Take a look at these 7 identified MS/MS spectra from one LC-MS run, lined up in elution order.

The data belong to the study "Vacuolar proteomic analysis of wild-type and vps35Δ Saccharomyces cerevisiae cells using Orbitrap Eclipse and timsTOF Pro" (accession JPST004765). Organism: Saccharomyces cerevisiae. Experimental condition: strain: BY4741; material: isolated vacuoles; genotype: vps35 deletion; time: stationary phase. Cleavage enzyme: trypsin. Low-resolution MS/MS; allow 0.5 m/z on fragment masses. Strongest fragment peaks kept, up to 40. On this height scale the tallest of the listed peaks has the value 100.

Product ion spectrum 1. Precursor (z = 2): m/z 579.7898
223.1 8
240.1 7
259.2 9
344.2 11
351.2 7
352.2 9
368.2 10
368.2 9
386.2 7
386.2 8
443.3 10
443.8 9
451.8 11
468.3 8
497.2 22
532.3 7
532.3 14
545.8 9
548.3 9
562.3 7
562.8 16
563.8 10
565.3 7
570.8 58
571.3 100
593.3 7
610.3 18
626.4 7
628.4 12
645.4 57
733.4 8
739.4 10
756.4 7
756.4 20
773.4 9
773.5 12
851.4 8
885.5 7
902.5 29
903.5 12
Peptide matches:
  QQEQLEQQK, near certain
Mods: none
Calculated mass: 1157.5677 Da
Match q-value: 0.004
Organism: Saccharomyces cerevisiae
Peak labels: 240.1: b2-NH3, 368.2: b3-H2O, 451.8: y7(2+), 497.2: b4-NH3, 532.3: y4, 570.8: precursor-H2O(2+), 610.3: b5-NH3, 628.4: y5-NH3, 645.4: y5, 739.4: b6-NH3, 756.4: b6, 773.5: y6, 885.5: y7-NH3, 902.5: y7, 903.5: y7 13C

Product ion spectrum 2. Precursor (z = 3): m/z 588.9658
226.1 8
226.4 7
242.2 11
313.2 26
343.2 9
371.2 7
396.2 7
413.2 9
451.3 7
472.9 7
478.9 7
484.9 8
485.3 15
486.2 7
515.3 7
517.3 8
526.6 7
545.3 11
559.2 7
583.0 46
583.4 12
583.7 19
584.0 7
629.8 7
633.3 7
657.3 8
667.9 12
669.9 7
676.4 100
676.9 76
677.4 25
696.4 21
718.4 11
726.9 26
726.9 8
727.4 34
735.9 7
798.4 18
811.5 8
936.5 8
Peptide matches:
  ESITIPADFDYTHKK, very likely
Mods: none
Calculated mass: 1763.8730 Da
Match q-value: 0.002
Organism: Saccharomyces cerevisiae
Peak labels: 396.2: y6(2+), 413.2: b4-H2O, 478.9: b9-H2O(2+), 545.3: b10(2+), 583.0: precursor-H2O(3+), 667.9: y11(2+), 676.4: y5, 718.4: y12(2+)

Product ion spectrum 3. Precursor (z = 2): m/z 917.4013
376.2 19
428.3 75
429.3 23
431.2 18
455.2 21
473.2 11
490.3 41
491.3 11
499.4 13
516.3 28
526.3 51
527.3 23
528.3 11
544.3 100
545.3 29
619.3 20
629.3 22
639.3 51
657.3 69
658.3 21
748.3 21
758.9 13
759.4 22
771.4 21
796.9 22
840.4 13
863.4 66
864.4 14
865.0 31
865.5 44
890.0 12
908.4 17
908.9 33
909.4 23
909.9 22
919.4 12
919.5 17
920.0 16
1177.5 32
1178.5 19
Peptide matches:
  EIDDAINSIDEENNDK, near certain
Mods: none
Calculated mass: 1832.7912 Da
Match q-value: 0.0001
Organism: Saccharomyces cerevisiae
Peak labels: 376.2: y3, 455.2: b4-H2O, 473.2: b4, 490.3: y4, 491.3: y4 13C, 516.3: a5, 526.3: b5-H2O, 527.3: b5-H2O 13C, 544.3: b5, 545.3: b5 13C, 619.3: y5, 629.3: a6, 639.3: b6-H2O, 657.3: b6, 658.3: b6 13C, 748.3: y6, 771.4: b7, 840.4: b8-H2O, 863.4: y7, 864.4: y7 13C, 908.4: precursor-H2O(2+), 1177.5: y10, 1178.5: y10 13C

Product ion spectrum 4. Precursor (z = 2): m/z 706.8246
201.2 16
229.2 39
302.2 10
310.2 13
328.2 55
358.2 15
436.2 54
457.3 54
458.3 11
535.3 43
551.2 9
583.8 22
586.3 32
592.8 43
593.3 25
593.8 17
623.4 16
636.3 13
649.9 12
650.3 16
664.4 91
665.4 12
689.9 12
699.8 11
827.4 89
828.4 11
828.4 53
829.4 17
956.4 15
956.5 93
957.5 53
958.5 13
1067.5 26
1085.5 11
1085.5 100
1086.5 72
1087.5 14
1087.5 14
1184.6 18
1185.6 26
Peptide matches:
  DLVEEYEVDSSK, near certain
Mods: none
Calculated mass: 1411.6355 Da
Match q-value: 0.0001
Organism: Saccharomyces cerevisiae
Peak labels: 201.2: a2, 229.2: b2, 310.2: b3-H2O, 328.2: b3, 436.2: y4, 457.3: b4, 458.3: b4 13C, 535.3: y5, 583.8: y10-H2O(2+), 586.3: b5, 592.8: y10(2+), 664.4: y6, 665.4: y6 13C, 827.4: y7, 828.4: y7 13C, 956.5: y8, 957.5: y8 13C, 1067.5: y9-H2O, 1085.5: y9, 1086.5: y9 13C, 1184.6: y10

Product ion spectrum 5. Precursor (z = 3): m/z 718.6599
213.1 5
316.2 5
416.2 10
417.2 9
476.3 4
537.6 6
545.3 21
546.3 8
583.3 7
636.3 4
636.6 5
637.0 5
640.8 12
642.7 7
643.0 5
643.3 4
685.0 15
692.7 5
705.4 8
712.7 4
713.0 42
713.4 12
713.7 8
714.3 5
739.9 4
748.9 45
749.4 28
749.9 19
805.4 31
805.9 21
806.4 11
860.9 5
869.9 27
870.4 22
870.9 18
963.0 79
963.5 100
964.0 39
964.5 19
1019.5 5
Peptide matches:
  TQWELSEDQSDREEFVR, very likely
Mods: none
Calculated mass: 2152.9661 Da
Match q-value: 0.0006
Organism: Saccharomyces cerevisiae
Peak labels: 213.1: b2-NH3, 416.2: b3, 545.3: b4, 546.3: b4 13C, 583.3: y9(2+), 640.8: y10(2+), 685.0: y16(3+), 705.4: y11(2+), 713.0: precursor-H2O(3+), 739.9: y12-H2O(2+), 748.9: y12(2+), 805.4: y13(2+), 860.9: y14-H2O(2+), 869.9: y14(2+), 963.0: y15(2+), 1019.5: y8-H2O

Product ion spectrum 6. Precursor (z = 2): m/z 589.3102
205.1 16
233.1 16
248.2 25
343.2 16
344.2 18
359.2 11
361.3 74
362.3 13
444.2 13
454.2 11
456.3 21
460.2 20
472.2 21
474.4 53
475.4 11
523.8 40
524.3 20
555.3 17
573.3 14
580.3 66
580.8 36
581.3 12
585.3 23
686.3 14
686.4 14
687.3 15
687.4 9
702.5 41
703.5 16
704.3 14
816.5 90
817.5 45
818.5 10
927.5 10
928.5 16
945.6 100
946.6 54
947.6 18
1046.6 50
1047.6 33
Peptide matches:
  MTENDLILTK, near certain
Mods: none
Calculated mass: 1176.6060 Da
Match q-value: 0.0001
Organism: Saccharomyces cerevisiae
Peak labels: 205.1: a2, 233.1: b2, 248.2: y2, 344.2: b3-H2O, 361.3: y3, 456.3: y4-H2O, 474.4: y4, 475.4: y4 13C, 523.8: y9(2+), 573.3: b5-H2O, 580.3: precursor-H2O(2+), 686.4: b6-H2O, 687.3: b6-NH3, 702.5: y6, 703.5: y6 13C, 704.3: b6, 816.5: y7, 817.5: y7 13C, 927.5: y8-H2O, 928.5: y8-NH3, 945.6: y8, 946.6: y8 13C, 1046.6: y9, 1047.6: y9 13C

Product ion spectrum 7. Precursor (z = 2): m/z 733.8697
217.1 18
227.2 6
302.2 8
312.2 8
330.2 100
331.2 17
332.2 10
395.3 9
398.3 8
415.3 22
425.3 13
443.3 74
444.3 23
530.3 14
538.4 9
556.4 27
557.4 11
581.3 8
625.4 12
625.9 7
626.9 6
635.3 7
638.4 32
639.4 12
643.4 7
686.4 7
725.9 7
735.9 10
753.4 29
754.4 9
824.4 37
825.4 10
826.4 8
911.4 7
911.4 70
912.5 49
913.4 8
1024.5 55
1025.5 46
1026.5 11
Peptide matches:
  SELILSADGGETFK, near certain
Mods: none
Calculated mass: 1465.7300 Da
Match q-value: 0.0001
Peak labels: 217.1: b2, 302.2: a3, 312.2: b3-H2O, 330.2: b3, 395.3: y3, 415.3: a4, 425.3: b4-H2O, 443.3: b4, 444.3: b4 13C, 538.4: b5-H2O, 556.4: b5, 557.4: b5 13C, 581.3: y5, 625.4: b6-H2O, 625.9: y12(2+), 638.4: y6, 639.4: y6 13C, 643.4: b6, 686.4: a7, 753.4: y7, 754.4: y7 13C, 824.4: y8, 825.4: y8 13C, 911.4: y9, 912.5: y9 13C, 1024.5: y10